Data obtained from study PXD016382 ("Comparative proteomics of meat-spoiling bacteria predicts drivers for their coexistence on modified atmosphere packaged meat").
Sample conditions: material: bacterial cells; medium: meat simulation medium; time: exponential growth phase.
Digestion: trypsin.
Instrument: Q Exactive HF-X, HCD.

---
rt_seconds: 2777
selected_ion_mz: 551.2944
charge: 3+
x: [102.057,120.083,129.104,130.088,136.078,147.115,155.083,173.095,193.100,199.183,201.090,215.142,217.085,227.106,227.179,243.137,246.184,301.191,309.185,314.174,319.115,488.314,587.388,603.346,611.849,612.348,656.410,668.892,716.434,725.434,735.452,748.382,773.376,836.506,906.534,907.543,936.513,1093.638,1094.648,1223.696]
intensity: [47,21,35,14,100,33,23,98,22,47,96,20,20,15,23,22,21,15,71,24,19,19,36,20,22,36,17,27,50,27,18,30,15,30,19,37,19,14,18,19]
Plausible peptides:
- DEKELTGYEVEIVK (confidence 90%)
Modified residues: none; Monoisotopic mass: 1650.8352 Da; Error: +15.8 ppm; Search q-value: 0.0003; Source protein: Transporter substrate-binding domain-containing protein (RAK27_02715, A0AAW9K2A5); Position in protein: 67-80; Species: Carnobacterium maltaromaticum; Stretches of unproven order: D1-T6, E11-I12
Fragment assignments:
- y1+, 147.115
- y2+, 246.184
- y4+, 488.314
- y5+, 587.388
- y6+, 716.434
- y8+, 936.513
- b7+, 773.376
- y1-H2O+, 129.104
- y1-NH3+, 130.088
- a2+, 217.085
- imm(E), 102.057
- imm(Y), 136.078